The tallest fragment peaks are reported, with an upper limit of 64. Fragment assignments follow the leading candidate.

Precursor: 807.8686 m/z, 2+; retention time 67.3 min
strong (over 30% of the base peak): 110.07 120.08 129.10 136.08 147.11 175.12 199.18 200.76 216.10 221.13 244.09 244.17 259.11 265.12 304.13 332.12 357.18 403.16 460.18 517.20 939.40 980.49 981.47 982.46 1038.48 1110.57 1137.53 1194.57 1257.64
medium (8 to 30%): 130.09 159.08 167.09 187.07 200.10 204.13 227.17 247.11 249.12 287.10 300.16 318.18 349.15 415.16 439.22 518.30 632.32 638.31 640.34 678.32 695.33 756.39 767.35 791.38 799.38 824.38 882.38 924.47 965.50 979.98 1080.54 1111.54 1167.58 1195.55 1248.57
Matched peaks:
* 147.11 = y1
* 439.22 = y3
* 638.31 = y5
* 767.35 = y6
* 882.38 = y7
* 981.47 = y8
* 1080.54 = y9
* 1137.53 = y10
* 129.10 = y1-H2O
* 130.09 = y1-NH3
* 1248.57 = y11-NH3
* 332.12 = b2-H2O
* 460.18 = b3-H2O
* 517.20 = b4-H2O
* 159.08 = a1
* 349.15 = int. YQG
* 136.08 = imm(Y)
Possible peptides:
* E(+57.02)YQGVVDEAQYEK	weak, 55%
* (+57.02)-EYQGVVDEAQYEK	very weak, 10%
The peaks do not settle the modification site.

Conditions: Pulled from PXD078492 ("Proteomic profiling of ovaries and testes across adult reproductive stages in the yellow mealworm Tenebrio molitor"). Sampled organism(s): Tenebrio molitor. Recorded for this sample: material: ovary; time: 1 days post-eclosion. The enzyme used for digestion was trypsin. Measured on Q Exactive HF (HCD).